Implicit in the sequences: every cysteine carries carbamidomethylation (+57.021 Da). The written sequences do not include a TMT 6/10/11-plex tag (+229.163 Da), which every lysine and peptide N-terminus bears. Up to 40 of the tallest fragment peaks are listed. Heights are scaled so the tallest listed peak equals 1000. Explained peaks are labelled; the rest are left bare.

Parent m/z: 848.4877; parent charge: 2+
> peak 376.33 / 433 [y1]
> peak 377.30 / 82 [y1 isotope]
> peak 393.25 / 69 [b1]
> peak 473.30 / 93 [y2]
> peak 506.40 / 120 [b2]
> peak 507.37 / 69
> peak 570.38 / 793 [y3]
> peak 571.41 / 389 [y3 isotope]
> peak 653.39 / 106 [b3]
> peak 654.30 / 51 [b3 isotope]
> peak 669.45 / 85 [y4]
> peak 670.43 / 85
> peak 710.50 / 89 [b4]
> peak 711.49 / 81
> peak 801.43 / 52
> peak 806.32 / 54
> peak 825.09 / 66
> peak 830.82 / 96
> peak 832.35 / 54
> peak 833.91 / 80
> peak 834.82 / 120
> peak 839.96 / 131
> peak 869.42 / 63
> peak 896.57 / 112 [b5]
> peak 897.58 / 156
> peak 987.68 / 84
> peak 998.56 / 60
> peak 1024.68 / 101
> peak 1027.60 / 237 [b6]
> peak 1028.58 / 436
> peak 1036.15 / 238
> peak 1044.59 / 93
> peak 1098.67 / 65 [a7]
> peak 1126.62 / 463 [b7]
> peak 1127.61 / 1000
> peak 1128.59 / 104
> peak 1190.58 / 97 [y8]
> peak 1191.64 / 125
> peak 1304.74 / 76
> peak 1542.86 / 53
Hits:
1. YLFGWMVPPK (prob. 0.99)
Chemical formula: C79[13C]8H128N14[15N]2O16S
Calculated mass: 1694.9624 Da
Matched intensity: 49%
Bond coverage: 9 of 9
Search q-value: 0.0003
Source protein: Delta(24)-sterol reductase (Dhcr24, Q8VCH6)
Position in protein: 353-362
Taxon: Mus musculus
Neutral mass: 1694.961 Da

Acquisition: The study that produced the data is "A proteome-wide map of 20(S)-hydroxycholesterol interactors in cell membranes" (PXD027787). Sample: Mus musculus. Experimental condition: strain: NIH3T3; material: cell lysate; extract: biotinylated 20(S)-hydroxycholesterol probe pulldown; method: TMT6plex labelling, real-time search. Digestion of the proteins employed trypsin. Fragmentation by CID. Expect fragment mass errors of up to 0.5 m/z.